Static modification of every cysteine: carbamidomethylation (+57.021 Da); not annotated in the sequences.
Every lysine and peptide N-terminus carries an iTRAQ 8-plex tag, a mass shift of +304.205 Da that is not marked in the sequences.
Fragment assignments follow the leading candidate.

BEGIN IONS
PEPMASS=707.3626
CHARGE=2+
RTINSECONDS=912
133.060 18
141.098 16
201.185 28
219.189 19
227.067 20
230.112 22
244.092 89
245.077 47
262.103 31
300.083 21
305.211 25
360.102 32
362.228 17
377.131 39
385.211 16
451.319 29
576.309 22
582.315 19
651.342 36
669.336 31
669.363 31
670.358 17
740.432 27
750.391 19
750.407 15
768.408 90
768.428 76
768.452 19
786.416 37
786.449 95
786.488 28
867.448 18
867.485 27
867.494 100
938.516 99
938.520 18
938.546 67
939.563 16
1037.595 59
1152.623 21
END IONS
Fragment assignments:
262.10 → y(2)+
377.13 → y(3)+
362.23 → b(1)+
582.32 → b(3)+
669.36 → b(4)+
768.43 → b(5)+
867.49 → b(6)+
938.52 → b(7)+
1037.60 → b(8)+
1152.62 → b(9)+
244.09 → y(2)-H2O+
245.08 → y(2)-NH3+
360.10 → y(3)-NH3+
651.34 → b(4)-H2O+
750.41 → b(5)-H2O+
385.21 → internal VAVD
305.21 → cleaved tag
Rank 1: GYGSVVAVDQD
Confidence: 99%
PTMs: only the fixed ones; Calculated mass: 1412.7090 Da; Precursor mass error: +1.1 ppm; Bond coverage: 8 of 10; Neutral mass: 1412.711 Da; Cleavage: one end was not made by the enzyme; Stretches of unproven order: Y2-G3, Q10-D11

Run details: Sample source (organism): Arachis hypogaea. The digestion used trypsin. What were the spectra measured on? TripleTOF 5600.